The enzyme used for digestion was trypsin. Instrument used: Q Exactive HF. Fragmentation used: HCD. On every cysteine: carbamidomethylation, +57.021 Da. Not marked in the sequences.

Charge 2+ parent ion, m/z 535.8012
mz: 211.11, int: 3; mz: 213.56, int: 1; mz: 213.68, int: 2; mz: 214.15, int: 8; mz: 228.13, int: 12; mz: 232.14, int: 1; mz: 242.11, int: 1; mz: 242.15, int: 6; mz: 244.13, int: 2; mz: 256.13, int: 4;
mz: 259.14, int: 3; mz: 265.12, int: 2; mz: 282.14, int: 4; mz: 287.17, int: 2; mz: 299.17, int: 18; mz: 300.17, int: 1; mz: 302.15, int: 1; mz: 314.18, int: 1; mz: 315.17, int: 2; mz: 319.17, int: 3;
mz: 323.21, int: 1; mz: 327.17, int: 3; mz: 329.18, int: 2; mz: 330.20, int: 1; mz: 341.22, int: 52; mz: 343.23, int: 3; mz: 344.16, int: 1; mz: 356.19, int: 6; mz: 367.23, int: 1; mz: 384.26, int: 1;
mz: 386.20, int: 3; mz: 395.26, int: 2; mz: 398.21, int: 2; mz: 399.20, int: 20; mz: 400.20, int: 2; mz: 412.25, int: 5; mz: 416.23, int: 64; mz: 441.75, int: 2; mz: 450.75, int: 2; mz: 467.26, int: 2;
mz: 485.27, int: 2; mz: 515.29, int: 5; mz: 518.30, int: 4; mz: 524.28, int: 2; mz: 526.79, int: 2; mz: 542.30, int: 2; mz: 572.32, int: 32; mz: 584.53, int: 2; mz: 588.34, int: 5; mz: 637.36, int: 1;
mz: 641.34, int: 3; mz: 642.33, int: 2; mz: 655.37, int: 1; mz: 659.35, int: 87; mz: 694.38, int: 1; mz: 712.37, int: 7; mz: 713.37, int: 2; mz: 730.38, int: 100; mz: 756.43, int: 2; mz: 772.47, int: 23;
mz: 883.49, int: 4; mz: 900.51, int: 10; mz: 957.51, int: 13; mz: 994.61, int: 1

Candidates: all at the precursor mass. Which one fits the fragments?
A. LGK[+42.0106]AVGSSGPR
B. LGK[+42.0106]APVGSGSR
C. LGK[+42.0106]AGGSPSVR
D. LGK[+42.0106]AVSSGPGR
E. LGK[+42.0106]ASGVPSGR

Chosen: E (LGK[+42.0106]ASGVPSGR).

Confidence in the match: 99%
Annotation:
214.15	int(K[+42.0106]A-CO)
228.13	int(GK[+42.0106])
232.14	y2
242.11	int(PSG)
242.15	int(K[+42.0106]A)
244.13	int(SGV)
299.17	int(GK[+42.0106]A)
302.15	y3-NH3
315.17	int(ASGV)
319.17	y3
323.21	b3-H2O
329.18	int(K[+42.0106]AS)
341.22	b3
384.26	a4
386.20	int(GK[+42.0106]AS)
399.20	y4-NH3
412.25	b4
416.23	y4
450.75	y9++
515.29	y5
526.79	parent-H2O++
572.32	y6
637.36	b7-H2O
641.34	y7-H2O
655.37	b7
659.35	y7
712.37	y8-H2O
730.38	y8
957.51	y10